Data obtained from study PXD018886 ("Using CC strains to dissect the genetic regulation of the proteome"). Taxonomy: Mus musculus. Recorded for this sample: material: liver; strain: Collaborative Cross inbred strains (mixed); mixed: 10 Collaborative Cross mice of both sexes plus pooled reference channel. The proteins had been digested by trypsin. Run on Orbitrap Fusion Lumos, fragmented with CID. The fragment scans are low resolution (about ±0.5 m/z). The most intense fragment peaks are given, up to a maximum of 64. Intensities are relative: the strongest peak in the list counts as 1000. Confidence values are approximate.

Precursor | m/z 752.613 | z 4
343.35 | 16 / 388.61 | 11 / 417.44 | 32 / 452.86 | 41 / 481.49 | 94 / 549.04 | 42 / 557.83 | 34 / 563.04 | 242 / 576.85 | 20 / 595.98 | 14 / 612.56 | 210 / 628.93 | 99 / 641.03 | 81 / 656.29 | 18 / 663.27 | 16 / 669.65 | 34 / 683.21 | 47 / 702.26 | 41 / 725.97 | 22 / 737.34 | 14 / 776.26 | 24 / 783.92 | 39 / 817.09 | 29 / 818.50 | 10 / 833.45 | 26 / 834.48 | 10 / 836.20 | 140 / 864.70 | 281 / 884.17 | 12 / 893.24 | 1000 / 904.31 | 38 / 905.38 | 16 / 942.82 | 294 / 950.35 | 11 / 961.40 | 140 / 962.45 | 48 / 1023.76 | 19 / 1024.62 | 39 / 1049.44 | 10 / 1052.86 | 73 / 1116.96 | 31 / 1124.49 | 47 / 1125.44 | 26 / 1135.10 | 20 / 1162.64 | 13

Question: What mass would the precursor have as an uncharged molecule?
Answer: 3006.423 Da [(m/z − 1.00728) × 4].

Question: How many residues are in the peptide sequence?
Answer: 25 residues long.

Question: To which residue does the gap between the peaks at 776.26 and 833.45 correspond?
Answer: A difference of 57.19 is observed; it matches glycine (G), residue mass 57.02.

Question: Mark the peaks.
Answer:
| m/z | ion |
|---|---|
| 836.20 | y14^2 |
| 557.83 | y14^3 |
| 864.70 | y15^2 +G |
| 576.85 | y15^3 |
| 893.24 | y16^2 +G |
| 942.82 | y17^2 +V |
| 628.93 | y17^3 |
| 683.21 | y18^3 +Y |
| 776.26 | b4 |
| 833.45 | b5 +G |
| 904.31 | b6 +A |
| 961.40 | b7 +G |
| 481.49 | b7^2 |
| 1124.49 | b8 +Y |
| 563.04 | b8^2 |
| 612.56 | b9^2 +V |
| 641.03 | b10^2 +G |
| 834.48 | b5 iso1 |
| 905.38 | b6 iso1 |
| 962.45 | b7 iso1 |
| 1125.44 | b8 iso1 |

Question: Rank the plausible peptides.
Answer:
#1 [+229.1629]-IC[+57.0215]C[+57.0215]IGAGYVGGPTC[+57.0215]SVIAHMC[+57.0215]PEIR	99%

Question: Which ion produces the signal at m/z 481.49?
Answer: m/z 481.49 is due to b7^2, that is, the first 7 residues (ICCIGAG), charge 2+.

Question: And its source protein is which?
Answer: UDP-glucose 6-dehydrogenase (Ugdh, O70475), residues 7 to 31.

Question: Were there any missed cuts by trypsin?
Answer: Count: 0.